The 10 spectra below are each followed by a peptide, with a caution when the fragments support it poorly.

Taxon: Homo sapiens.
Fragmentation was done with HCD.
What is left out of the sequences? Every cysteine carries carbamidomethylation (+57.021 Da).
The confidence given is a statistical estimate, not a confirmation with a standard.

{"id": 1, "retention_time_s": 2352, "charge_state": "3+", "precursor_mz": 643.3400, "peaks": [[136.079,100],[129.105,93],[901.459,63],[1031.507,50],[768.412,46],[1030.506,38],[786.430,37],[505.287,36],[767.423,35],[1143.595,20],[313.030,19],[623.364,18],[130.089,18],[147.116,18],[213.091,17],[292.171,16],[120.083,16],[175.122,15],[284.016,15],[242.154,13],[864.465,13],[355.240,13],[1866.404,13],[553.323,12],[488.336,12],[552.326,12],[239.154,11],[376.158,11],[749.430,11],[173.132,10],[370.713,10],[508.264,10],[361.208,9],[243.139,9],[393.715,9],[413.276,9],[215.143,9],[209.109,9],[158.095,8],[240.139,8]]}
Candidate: KKNVDSILEDYANYKK
ID confidence: possible, 60%
Other possibilities: none of these (possible, 40%)
Assigned peaks: [(136.079, "Imm-Y"), (147.116, "y_1"), (393.715, "y_6^2"), (505.287, "b_9-H2O^2"), (768.412, "b_7-NH3"), (786.430, "y_6"), (901.459, "y_7")]

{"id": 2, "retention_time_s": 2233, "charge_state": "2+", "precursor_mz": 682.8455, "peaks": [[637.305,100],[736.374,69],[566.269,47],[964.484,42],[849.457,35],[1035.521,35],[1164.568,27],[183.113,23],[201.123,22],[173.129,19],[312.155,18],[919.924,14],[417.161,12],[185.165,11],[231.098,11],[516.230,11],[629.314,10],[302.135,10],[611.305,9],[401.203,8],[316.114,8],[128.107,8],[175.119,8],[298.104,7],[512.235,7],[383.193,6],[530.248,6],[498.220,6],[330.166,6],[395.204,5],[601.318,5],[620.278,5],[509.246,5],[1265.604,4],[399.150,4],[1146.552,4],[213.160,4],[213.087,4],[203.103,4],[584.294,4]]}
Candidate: VTEADLVAGNGYR
ID confidence: confident, 99%
Chemical formula: C58H93N17O21; Share of listed intensity explained: 93%; Species: Homo sapiens
Assigned peaks: [(173.129, "a_2"), (175.119, "y_1"), (183.113, "b_2-H2O"), (185.165, "LV-CO internal"), (201.123, "b_2"), (203.103, "TE-CO internal"), (213.087, "TE-H2O internal"), (213.160, "LV internal"), (231.098, "TE internal"), (298.104, "EAD-H2O internal"), (302.135, "TEA internal"), (312.155, "b_3-H2O"), (316.114, "EAD internal"), (330.166, "b_3"), (383.193, "b_4-H2O"), (395.204, "y_3"), (401.203, "b_4"), (417.161, "TEAD internal"), (498.220, "b_5-H2O"), (509.246, "y_4"), (516.230, "b_5"), (566.269, "y_5"), (601.318, "a_6"), (611.305, "b_6-H2O"), (620.278, "y_6-NH3"), (629.314, "b_6"), (637.305, "y_6"), (736.374, "y_7"), (849.457, "y_8"), (964.484, "y_9"), (1035.521, "y_10"), (1146.552, "y_11-H2O"), (1164.568, "y_11"), (1265.604, "y_12")]

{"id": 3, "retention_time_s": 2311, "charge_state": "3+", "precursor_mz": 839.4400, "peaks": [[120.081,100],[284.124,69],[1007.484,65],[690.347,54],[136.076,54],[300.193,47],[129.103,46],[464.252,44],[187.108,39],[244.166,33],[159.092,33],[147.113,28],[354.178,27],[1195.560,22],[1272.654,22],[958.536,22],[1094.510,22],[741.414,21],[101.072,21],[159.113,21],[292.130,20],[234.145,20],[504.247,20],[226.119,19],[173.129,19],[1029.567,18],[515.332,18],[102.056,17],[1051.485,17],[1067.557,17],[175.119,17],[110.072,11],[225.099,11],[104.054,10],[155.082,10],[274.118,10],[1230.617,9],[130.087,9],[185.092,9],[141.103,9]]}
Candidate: SVLLAQELPQQLTSPGYPEPYGK selected as M+1
ID confidence: likely, 70%
Other possibilities: SVLLAQELPQQ[+0.9840]LTSPGYPEPYGK (unlikely, 10%); SVLLAQELPQ[+0.9840]QLTSPGYPEPYGK (unlikely, 10%)
Species: Homo sapiens
Assigned peaks, taking the likeliest candidate: [(101.072, "Imm-Q"), (102.056, "Imm-E"), (129.103, "y_1-H2O"), (130.087, "y_1-NH3"), (136.076, "Imm-Y"), (147.113, "y_1"), (155.082, "PG internal"), (159.113, "a_2"), (185.092, "SP internal"), (187.108, "b_2"), (226.119, "PQ internal"), (300.193, "b_3"), (354.178, "PQQ internal"), (464.252, "y_4"), (504.247, "y_9^2"), (690.347, "y_6"), (741.414, "b_7"), (1007.484, "y_9"), (1094.510, "y_10"), (1195.560, "y_11")]

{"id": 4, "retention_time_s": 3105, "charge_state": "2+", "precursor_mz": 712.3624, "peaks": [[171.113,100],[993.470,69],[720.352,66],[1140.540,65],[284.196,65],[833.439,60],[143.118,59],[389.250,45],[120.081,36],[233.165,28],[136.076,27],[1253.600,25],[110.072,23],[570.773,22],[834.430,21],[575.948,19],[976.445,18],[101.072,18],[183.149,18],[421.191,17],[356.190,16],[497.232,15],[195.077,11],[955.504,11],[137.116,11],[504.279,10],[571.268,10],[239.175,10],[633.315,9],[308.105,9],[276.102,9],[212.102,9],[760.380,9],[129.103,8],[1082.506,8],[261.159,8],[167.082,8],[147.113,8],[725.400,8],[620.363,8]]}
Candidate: AVLFCLSEDKKN
ID confidence: confident, 99%
Chemical formula: C62H102N16O20S; Share of listed intensity explained: 70%; Species: Homo sapiens
Assigned peaks: [(120.081, "Imm-F"), (143.118, "a_2"), (171.113, "b_2"), (261.159, "y_2"), (284.196, "b_3"), (308.105, "FC internal"), (389.250, "y_3"), (421.191, "LFC internal"), (497.232, "y_8^2"), (504.279, "y_4"), (570.773, "y_9^2"), (633.315, "y_5"), (720.352, "y_6"), (833.439, "y_7"), (976.445, "y_8-NH3"), (993.470, "y_8"), (1140.540, "y_9"), (1253.600, "y_10")]

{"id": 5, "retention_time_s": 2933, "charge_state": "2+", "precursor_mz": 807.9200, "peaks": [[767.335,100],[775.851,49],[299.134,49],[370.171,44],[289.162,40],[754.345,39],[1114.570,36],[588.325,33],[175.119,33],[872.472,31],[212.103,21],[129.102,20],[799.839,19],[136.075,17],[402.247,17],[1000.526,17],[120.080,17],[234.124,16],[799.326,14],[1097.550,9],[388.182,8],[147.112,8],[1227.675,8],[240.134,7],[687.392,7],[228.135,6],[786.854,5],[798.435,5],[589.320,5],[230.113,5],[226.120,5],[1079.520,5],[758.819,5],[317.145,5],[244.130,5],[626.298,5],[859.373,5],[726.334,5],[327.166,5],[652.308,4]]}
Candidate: [+43.0058]-SVSALNQGQVWIGGR
ID confidence: confident, 99%
Chemical formula: C69H111N23O22; Share of listed intensity explained: 50%; Species: Homo sapiens
Assigned peaks: [(175.119, "y_1"), (212.103, "b_2-H2O"), (228.135, "LN internal"), (230.113, "b_2"), (289.162, "y_3"), (299.134, "b_3-H2O"), (317.145, "b_3"), (370.171, "b_4-H2O"), (388.182, "b_4"), (402.247, "y_4"), (588.325, "y_5"), (687.392, "y_6"), (726.334, "b_7-NH3"), (872.472, "y_8"), (1000.526, "y_9"), (1097.550, "y_10-NH3"), (1114.570, "y_10")]

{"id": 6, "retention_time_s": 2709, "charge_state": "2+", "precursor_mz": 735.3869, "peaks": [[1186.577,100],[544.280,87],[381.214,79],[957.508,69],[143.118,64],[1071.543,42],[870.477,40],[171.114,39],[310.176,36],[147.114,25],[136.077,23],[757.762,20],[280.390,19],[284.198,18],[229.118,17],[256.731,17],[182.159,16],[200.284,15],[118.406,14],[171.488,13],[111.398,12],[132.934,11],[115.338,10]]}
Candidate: GLLDNSGGVIYAYK
ID confidence: confident, 99%
Chemical formula: C67H104N16O21; Share of listed intensity explained: 82%; Species: Homo sapiens
Assigned peaks: [(136.077, "Imm-Y"), (143.118, "a_2"), (147.114, "y_1"), (171.114, "b_2"), (229.118, "LD internal"), (284.198, "b_3"), (310.176, "y_2"), (381.214, "y_3"), (544.280, "y_4"), (870.477, "y_8"), (957.508, "y_9"), (1071.543, "y_10"), (1186.577, "y_11")]

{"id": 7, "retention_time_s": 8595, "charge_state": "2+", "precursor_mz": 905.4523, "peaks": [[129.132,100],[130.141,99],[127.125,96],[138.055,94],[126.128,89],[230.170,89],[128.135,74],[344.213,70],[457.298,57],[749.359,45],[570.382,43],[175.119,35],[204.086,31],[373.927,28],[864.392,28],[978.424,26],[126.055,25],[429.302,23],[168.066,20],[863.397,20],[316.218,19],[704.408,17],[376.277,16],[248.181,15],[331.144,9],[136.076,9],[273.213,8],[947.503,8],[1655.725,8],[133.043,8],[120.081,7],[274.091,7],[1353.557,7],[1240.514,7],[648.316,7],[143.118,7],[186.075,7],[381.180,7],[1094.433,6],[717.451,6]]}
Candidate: TKNLLFNDNTECLAR selected as M+1
ID confidence: likely, 70%
Other possibilities: TKNLLFN[+0.9840]DNTECLAR (unlikely, 10%); TKN[+0.9840]LLFNDNTECLAR (unlikely, 5%)
Species: Homo sapiens
Assigned peaks, taking the likeliest candidate: [(120.081, "Imm-F"), (133.043, "Imm-C(cam)"), (175.119, "y_1"), (648.316, "y_5"), (749.359, "y_6"), (863.397, "y_7"), (978.424, "y_8")]

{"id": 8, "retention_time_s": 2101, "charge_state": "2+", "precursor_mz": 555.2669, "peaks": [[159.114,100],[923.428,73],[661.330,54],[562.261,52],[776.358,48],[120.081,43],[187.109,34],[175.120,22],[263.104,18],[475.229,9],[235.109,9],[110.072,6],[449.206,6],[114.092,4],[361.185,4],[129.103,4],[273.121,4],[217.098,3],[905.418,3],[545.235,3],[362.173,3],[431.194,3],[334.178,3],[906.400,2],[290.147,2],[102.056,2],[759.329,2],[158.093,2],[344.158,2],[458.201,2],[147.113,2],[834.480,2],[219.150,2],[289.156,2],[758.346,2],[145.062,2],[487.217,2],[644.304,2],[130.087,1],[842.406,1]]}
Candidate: SVFDVSNADR
ID confidence: confident, 99%
Chemical formula: C46H72N14O18; Share of listed intensity explained: 94%; Species: Homo sapiens
Assigned peaks: [(120.081, "Imm-F"), (158.093, "y_1-NH3"), (159.114, "a_2"), (175.120, "y_1"), (187.109, "b_2"), (235.109, "FD-CO internal"), (263.104, "FD internal"), (273.121, "y_2-NH3"), (290.147, "y_2"), (334.178, "b_3"), (344.158, "y_3-NH3"), (361.185, "y_3"), (362.173, "VFD internal"), (431.194, "b_4-H2O"), (449.206, "b_4"), (458.201, "y_4-NH3"), (475.229, "y_4"), (545.235, "y_5-NH3"), (562.261, "y_5"), (644.304, "y_6-NH3"), (661.330, "y_6"), (758.346, "y_7-H2O"), (759.329, "y_7-NH3"), (776.358, "y_7"), (905.418, "y_8-H2O"), (906.400, "y_8-NH3"), (923.428, "y_8")]

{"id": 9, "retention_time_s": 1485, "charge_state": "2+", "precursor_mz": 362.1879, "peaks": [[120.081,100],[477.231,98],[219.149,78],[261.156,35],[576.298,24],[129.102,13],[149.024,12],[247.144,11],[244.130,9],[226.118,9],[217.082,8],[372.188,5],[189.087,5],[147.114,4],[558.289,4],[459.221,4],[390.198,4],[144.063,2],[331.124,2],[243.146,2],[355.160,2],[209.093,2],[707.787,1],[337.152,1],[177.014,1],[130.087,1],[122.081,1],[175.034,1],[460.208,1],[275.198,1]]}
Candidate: FVSENK
ID confidence: confident, 99%
Chemical formula: C32H50N8O11; Share of listed intensity explained: 92%
Assigned peaks: [(120.081, "Imm-F"), (129.102, "y_1-H2O"), (130.087, "y_1-NH3"), (147.114, "y_1"), (189.087, "SE-CO internal"), (217.082, "SE internal"), (219.149, "a_2"), (243.146, "y_2-H2O"), (244.130, "y_2-NH3"), (247.144, "b_2"), (261.156, "y_2"), (331.124, "SEN internal"), (372.188, "y_3-H2O"), (390.198, "y_3"), (459.221, "y_4-H2O"), (460.208, "y_4-NH3"), (477.231, "y_4"), (558.289, "y_5-H2O"), (576.298, "y_5")]

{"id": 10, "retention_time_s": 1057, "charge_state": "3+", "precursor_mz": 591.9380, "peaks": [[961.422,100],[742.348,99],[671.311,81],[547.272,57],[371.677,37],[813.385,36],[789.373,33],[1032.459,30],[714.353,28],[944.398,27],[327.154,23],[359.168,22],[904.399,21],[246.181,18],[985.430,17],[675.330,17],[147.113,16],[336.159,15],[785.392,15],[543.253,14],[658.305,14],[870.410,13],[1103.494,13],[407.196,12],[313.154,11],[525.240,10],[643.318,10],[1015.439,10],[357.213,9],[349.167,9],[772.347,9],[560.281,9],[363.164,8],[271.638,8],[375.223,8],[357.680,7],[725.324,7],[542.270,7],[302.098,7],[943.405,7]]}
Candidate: QWLDGAAAGNDNEHFK selected as M+1
ID confidence: likely, 80%
Other possibilities: none of these (unlikely, 20%)
Assigned peaks: [(147.113, "y_1"), (271.638, "y_4-H2O^2"), (525.240, "b_4-H2O"), (542.270, "y_4-H2O"), (543.253, "b_4"), (560.281, "y_4"), (643.318, "a_6"), (671.311, "b_6"), (714.353, "a_7"), (725.324, "b_7-NH3"), (742.348, "b_7"), (785.392, "a_8"), (813.385, "b_8"), (870.410, "b_9")]